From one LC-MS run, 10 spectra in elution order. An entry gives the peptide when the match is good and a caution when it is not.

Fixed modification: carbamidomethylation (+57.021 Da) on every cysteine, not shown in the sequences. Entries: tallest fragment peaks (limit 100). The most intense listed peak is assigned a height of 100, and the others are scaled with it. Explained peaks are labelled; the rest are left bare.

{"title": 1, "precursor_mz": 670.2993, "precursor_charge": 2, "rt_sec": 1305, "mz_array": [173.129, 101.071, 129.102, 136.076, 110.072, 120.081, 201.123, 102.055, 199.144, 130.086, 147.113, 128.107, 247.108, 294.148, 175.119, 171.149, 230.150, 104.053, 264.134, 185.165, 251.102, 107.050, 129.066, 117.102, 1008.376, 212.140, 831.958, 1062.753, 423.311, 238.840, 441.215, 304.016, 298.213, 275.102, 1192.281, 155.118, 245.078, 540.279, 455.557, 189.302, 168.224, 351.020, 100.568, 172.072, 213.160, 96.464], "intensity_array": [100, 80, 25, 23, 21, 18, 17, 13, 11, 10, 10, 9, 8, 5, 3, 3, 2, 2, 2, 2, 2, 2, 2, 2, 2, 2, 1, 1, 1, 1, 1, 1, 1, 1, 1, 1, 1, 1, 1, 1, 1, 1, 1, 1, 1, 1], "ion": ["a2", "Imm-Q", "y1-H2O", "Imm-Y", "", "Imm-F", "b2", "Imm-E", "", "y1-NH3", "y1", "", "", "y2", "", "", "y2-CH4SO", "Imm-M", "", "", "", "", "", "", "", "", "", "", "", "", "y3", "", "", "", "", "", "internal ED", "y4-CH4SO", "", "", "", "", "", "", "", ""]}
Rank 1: TVQYEDYFM(ox)K
Posterior probability: 40%

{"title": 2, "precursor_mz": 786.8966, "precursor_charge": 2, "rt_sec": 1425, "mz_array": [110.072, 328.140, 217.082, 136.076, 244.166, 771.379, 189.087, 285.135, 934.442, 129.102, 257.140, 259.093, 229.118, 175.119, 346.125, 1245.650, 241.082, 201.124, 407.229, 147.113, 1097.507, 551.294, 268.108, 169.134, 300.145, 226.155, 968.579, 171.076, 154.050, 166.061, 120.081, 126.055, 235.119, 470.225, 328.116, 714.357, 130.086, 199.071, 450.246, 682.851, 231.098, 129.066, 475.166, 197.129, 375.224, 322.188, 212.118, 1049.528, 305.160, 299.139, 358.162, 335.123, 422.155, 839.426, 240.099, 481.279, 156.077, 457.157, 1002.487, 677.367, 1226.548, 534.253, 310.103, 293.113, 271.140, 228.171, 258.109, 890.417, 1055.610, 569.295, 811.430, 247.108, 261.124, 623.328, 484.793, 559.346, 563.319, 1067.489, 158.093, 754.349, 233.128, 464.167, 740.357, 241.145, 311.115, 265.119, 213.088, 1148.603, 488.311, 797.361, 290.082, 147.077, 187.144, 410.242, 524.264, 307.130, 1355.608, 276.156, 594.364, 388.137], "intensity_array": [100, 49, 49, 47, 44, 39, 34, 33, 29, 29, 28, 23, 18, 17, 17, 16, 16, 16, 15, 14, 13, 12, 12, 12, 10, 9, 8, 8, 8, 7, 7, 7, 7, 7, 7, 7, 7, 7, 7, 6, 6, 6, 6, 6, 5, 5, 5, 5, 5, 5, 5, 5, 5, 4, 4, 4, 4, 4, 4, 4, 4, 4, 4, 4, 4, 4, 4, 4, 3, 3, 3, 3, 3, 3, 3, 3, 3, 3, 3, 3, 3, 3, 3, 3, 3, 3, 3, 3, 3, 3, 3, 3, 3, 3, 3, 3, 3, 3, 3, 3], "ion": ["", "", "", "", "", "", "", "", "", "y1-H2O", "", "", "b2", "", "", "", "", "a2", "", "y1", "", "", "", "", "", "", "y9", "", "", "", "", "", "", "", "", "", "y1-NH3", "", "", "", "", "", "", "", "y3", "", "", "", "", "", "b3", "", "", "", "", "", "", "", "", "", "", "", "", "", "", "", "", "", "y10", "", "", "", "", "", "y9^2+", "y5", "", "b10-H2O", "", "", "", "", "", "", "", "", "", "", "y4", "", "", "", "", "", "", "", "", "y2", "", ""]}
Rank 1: VEECSPALQAIVEK
Posterior probability: 80%
Probable co-eluting peptide: SEEQYYGYTGAFR [z=2] - 175.119 is y1, 217.082 is b2, 322.188 is y2, 346.125 is b3, 450.246 is y4, 551.294 is y5, 714.357 is y6, 771.379 is y7, 934.442 is y8, 1097.507 is y9

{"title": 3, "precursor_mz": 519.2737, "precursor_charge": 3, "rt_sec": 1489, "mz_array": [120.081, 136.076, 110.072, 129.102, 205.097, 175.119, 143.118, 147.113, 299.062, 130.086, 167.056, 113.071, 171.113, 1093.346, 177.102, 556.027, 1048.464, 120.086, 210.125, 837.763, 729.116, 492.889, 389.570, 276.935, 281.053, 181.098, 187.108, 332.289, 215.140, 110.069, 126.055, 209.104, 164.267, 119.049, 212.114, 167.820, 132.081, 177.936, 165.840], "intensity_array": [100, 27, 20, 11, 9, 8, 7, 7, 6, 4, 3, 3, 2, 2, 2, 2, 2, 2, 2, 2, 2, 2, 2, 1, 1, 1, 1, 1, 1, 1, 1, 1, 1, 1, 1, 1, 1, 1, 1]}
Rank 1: unidentified

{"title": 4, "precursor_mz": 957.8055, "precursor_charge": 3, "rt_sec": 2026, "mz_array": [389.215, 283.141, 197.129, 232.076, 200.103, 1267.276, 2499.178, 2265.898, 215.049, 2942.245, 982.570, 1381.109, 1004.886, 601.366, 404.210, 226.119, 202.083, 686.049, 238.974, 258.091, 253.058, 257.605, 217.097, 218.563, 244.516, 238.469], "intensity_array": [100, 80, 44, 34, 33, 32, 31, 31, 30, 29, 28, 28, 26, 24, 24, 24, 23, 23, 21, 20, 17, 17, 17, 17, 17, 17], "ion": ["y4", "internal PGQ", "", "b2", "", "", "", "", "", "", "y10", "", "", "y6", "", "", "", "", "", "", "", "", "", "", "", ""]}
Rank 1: ACEEAAQGEVVSPVNFNSPGQVVIAGNK
Posterior probability: 60%

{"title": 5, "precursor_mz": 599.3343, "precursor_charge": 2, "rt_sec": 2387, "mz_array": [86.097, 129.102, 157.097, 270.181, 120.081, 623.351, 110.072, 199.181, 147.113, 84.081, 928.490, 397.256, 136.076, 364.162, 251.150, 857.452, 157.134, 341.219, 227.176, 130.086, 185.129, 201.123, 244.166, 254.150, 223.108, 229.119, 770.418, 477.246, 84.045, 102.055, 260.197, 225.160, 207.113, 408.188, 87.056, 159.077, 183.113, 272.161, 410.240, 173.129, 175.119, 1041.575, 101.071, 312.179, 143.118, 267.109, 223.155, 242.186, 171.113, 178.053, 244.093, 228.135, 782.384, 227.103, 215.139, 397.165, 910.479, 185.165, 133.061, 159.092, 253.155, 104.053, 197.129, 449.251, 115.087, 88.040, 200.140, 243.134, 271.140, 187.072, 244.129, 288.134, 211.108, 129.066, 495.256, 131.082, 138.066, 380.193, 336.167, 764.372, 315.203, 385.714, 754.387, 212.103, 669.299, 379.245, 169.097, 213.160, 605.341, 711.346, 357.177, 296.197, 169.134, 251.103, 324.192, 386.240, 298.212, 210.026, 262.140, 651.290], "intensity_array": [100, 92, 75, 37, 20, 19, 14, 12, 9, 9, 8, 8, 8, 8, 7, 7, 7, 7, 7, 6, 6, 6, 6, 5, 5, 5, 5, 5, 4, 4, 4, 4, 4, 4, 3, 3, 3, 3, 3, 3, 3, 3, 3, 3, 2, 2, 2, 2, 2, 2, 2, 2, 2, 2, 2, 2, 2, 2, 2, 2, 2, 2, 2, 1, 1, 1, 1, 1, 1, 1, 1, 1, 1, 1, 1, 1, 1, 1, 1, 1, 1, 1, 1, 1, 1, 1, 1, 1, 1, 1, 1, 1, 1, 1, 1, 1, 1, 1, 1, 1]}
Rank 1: unidentified

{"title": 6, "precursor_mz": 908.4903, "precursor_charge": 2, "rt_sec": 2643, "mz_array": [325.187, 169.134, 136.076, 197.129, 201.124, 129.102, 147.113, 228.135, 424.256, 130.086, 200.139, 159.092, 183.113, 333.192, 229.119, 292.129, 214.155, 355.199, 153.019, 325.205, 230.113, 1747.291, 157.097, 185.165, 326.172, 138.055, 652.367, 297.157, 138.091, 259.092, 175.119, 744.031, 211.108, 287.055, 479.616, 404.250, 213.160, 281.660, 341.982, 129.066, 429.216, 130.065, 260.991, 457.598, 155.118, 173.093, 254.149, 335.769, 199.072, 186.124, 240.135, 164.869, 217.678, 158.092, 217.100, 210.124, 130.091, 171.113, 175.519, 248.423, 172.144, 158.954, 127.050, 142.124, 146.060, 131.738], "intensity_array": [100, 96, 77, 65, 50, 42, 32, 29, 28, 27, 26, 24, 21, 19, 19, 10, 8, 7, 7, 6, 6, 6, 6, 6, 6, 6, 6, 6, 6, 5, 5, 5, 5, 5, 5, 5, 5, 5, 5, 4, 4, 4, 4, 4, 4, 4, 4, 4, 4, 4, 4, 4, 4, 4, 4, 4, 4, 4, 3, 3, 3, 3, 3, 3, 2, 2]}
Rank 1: not identified

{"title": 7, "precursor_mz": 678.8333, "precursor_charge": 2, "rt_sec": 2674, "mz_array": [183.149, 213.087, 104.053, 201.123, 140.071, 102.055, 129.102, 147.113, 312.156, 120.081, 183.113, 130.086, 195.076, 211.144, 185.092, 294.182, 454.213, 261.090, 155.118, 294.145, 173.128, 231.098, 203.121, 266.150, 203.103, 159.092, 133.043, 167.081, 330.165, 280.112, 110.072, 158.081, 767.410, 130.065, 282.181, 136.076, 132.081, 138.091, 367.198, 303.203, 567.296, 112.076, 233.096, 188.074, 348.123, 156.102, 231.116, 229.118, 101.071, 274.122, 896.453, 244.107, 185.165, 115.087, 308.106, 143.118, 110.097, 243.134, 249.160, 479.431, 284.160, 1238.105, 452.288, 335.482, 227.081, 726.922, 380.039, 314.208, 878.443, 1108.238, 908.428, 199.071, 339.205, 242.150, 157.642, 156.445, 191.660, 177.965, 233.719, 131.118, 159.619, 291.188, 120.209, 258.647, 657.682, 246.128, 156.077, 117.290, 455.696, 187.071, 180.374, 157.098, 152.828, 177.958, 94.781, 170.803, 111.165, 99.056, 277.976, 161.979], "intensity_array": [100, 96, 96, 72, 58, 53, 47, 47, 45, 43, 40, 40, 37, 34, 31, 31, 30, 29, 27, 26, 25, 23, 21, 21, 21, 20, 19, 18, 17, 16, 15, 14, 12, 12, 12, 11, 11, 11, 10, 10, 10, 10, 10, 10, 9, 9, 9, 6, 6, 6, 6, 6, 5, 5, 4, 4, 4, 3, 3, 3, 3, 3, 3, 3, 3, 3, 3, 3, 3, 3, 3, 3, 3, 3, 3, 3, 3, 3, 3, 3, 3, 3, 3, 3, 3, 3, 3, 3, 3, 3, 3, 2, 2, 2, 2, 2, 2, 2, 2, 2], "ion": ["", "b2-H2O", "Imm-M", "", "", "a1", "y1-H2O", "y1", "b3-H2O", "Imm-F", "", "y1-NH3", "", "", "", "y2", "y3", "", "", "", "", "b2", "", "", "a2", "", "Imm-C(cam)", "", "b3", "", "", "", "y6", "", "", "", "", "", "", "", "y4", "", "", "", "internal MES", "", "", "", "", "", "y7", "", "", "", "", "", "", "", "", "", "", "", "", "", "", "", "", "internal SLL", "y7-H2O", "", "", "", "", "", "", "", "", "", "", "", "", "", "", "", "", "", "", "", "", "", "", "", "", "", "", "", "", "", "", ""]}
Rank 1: ETVMESLLCFK
Posterior probability: 98%
Source protein: Delta-aminolevulinic acid dehydratase (hemB, A0A289GFR6)
Organism: Vibrio anguillarum

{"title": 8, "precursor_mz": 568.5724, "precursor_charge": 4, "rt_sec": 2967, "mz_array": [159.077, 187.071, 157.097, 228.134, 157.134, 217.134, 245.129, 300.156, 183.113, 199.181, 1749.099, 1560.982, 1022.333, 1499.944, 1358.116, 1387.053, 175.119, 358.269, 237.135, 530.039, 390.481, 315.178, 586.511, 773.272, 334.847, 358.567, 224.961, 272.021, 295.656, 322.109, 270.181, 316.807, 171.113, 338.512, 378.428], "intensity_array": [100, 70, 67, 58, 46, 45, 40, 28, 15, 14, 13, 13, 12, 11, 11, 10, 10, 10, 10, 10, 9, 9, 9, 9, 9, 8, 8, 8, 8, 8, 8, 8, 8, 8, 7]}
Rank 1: not identified

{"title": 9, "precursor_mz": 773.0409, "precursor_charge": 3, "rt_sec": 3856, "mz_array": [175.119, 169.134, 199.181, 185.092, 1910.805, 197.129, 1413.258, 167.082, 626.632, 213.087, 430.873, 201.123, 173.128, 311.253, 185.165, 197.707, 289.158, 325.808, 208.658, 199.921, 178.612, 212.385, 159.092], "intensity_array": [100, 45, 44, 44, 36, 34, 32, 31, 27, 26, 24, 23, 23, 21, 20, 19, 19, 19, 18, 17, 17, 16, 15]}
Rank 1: not identified

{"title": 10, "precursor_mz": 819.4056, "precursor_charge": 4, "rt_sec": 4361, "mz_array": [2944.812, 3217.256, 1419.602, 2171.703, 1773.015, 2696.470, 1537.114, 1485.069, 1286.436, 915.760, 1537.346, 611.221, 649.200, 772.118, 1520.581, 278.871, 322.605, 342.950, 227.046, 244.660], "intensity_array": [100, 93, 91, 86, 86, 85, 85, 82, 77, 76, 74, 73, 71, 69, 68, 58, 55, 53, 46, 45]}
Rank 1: none found

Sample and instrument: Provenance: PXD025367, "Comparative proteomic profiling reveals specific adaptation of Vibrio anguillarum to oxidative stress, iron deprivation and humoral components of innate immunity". Sampled organism(s): Vibrio anguillarum. Cleaved with trypsin. Fragmentation: HCD; instrument: Q Exactive.